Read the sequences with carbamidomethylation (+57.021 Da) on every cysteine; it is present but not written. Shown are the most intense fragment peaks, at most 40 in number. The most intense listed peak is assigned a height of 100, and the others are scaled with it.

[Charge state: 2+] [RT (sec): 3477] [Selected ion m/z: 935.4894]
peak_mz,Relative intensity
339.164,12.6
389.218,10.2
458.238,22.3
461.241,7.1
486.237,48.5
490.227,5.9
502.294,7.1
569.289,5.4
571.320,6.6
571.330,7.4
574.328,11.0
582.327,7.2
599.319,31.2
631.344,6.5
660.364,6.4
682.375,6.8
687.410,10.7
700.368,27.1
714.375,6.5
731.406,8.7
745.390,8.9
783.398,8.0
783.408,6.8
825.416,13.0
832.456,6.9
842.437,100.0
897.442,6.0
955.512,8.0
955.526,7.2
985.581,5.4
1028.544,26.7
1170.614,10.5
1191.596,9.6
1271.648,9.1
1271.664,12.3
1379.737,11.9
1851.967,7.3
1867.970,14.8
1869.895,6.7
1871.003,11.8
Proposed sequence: [-17.0265]-QGIGFITTNIPNELKNQ, probability 99%
Chemical formula: C83H132N22O27
Calculated monoisotopic mass: 1868.9632 Da
Mass error: +0.5 ppm
Matched intensity: 67%
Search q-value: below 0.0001
Neutral mass: 1868.964 Da
Fragment assignments:
339.164  b4
389.218  y3
458.238  a5
486.237  b5
502.294  y4
582.327  internal PNELK
599.319  b6
631.344  y5
700.368  b7
745.390  y6
783.408  b8-H2O
825.416  y7-NH3
842.437  y7
897.442  b9-H2O
955.526  y8
1028.544  b10
1170.614  y10
1271.664  y11
Likely interfering peptide: FAEILLINAEAANELGNSTTAATNLNK [z=3] - b4 461.241, b5 574.328, b6 687.410, y7 731.406, y8 832.456, b9 985.581, y12 1191.596

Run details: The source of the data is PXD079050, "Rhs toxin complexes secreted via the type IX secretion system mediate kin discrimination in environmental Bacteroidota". The sample is from Chryseobacterium nematophagum. Conditions of this sample: material: culture supernatant (secreted proteins); time: overnight culture; extract: TCA precipitation. Proteins were subjected to digestion with trypsin. The spectra were recorded on timsTOF HT.